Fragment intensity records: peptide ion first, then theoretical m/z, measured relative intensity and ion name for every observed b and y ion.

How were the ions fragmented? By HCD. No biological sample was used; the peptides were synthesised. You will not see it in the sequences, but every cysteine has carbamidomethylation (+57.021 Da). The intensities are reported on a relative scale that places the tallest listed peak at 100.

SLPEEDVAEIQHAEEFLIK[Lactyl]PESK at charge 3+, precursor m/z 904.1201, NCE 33
147.113 [7] (y1)
201.123 [10] (b2)
234.145 [26] (y2)
298.176 [3] (b3)
363.187 [5] (y3)
387.224 [1] (y6++)
427.219 [6] (b4)
460.240 [100] (y4)
660.356 [38] (y5)
750.391 [8] (y12++)
773.440 [16] (y6)
870.962 [4] (y14++)
886.524 [8] (y7)
969.460 [2] (b17++)
971.002 [13] (y16++)
1020.536 [7] (y17++)
1033.593 [8] (y8)
1078.050 [5] (y18++)
1142.571 [15] (y19++)
1162.635 [9] (y9)
1207.092 [7] (y20++)
1255.619 [8] (y21++)
1282.624 [2] (b22++)
1291.678 [10] (y10)
1362.715 [11] (y11)
1499.774 [8] (y12)
1627.833 [4] (y13)
1740.917 [2] (y14)

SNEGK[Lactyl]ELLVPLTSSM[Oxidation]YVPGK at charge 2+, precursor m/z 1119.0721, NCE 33
147.113 [14] (y1)
202.082 [7] (b2)
204.134 [15] (y2)
301.187 [89] (y3)
331.125 [10] (b3)
388.146 [6] (b4)
400.255 [8] (y4)
563.319 [7] (y5)
588.262 [9] (b5)
710.354 [4] (y6)
717.305 [16] (b6)
830.389 [21] (b7)
884.418 [9] (y8)
943.473 [15] (b8)
985.466 [8] (y9)
1042.542 [8] (b9)
1195.603 [100] (y11)
1294.671 [25] (y12)
1407.755 [12] (y13)
1520.839 [7] (y14)

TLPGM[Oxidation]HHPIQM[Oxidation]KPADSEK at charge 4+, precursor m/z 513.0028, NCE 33
147.113 [25] (y1)
215.139 [46] (b2)
323.656 [20] (y6++)
363.187 [36] (y3)
591.952 [31] (b16+++)
612.291 [97] (y16+++)
630.319 [36] (y11++)
646.304 [100] (y6)
698.848 [19] (y12++)
774.399 [20] (y7)

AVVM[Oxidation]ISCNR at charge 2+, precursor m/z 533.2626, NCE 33
171.113 [100] (b2)
175.119 [12] (y1)
270.181 [40] (b3)
289.162 [8] (y2)
417.217 [25] (b4)
530.301 [2] (b5)

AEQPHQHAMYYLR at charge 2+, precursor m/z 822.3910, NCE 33
175.119 [35] (y1)
201.087 [20] (b2)
288.203 [5] (y2)
329.146 [18] (b3)
451.266 [11] (y3)
563.257 [10] (b5)
609.795 [27] (y9++)
614.330 [10] (y4)
658.322 [62] (y10++)
691.316 [10] (b6)
745.370 [18] (y5)
816.407 [49] (y6)
828.375 [11] (b7)
953.466 [100] (y7)
1081.525 [78] (y8)
1218.584 [20] (y9)
1315.636 [59] (y10)

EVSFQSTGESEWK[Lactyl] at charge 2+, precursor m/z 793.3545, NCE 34
229.118 [100] (b2)
316.150 [11] (b3)
498.219 [14] (y8++)
678.309 [14] (b6)
807.352 [19] (y6)
836.378 [47] (b8)
908.400 [24] (y7)
995.432 [63] (y8)
1052.453 [13] (b10)
1357.591 [15] (y11)

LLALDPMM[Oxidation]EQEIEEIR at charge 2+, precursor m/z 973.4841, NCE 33
175.119 [21] (y1)
227.175 [100] (b2)
288.203 [23] (y2)
298.213 [84] (b3)
411.297 [3] (b4)
417.246 [15] (y3)
526.324 [9] (b5)
546.288 [22] (y4)
596.779 [3] (y9++)
659.372 [21] (y5)
662.300 [3] (y10++)
710.826 [60] (y11++)
768.339 [5] (y12++)
788.415 [19] (y6)
916.473 [28] (y7)
1045.516 [36] (y8)
1192.551 [26] (y9)
1323.592 [13] (y10)
1420.645 [97] (y11)
1535.672 [28] (y12)
1648.756 [5] (y13)
1719.793 [4] (y14)

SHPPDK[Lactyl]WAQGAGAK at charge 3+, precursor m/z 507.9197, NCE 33
147.113 [28] (y1)
218.150 [3] (y2)
225.098 [100] (b2)
403.230 [1] (y5)
494.764 [1] (y9++)
496.235 [1] (b8++)
531.289 [1] (y6)
552.278 [1] (y10++)
560.265 [1] (b9++)
649.330 [43] (y12++)
717.860 [1] (y13++)

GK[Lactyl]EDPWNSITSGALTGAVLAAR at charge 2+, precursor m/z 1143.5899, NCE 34
175.119 [42] (y1)
246.156 [9] (y2)
258.145 [26] (b2)
317.193 [10] (y3)
430.277 [24] (y4)
502.214 [7] (b4)
657.404 [13] (y7)
758.452 [25] (y8)
785.346 [10] (b6)
871.536 [21] (y9)
999.595 [35] (y11)
1086.627 [54] (y12)
1187.674 [100] (y13)
1300.758 [34] (y14)
1387.790 [47] (y15)
1501.833 [28] (y16)
1757.834 [18] (b17)
1784.965 [12] (y18)

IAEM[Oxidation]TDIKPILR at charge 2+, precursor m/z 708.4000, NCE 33
175.119 [31] (y1)
185.128 [43] (b2)
288.203 [7] (y2)
314.171 [29] (b3)
370.263 [7] (y6++)
401.287 [4] (y3)
427.777 [2] (y7++)
461.206 [9] (b4)
478.300 [11] (y8++)
498.340 [100] (y4)
551.818 [22] (y9++)
616.339 [23] (y10++)
626.435 [51] (y5)
651.858 [29] (y11++)
677.281 [11] (b6)
739.519 [55] (y6)
790.365 [2] (b7)
854.546 [43] (y7)
955.594 [70] (y8)
1102.629 [12] (y9)
1231.672 [7] (y10)
1302.709 [5] (y11)

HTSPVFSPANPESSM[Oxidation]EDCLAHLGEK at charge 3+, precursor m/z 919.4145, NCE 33
147.113 [41] (y1)
212.103 [17] (b4++)
239.114 [73] (b2)
326.146 [21] (b3)
333.177 [58] (y3)
446.261 [53] (y4)
522.267 [37] (b5)
583.320 [53] (y5)
654.357 [37] (y6)
669.336 [46] (b6)
756.367 [74] (b7)
924.457 [30] (b9)
1038.500 [100] (b10)

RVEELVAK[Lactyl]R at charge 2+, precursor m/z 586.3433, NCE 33
175.119 [100] (y1)
256.177 [6] (b2)
314.177 [6] (b5++)
375.235 [5] (y2)
385.219 [25] (b3)
446.272 [13] (y3)
499.287 [3] (b8++)
514.262 [32] (b4)
545.341 [16] (y4)
627.346 [25] (b5)
658.425 [42] (y5)
726.414 [56] (b6)
787.467 [42] (y6)
797.452 [80] (b7)
916.510 [47] (y7)
997.568 [68] (b8)
1015.578 [72] (y8)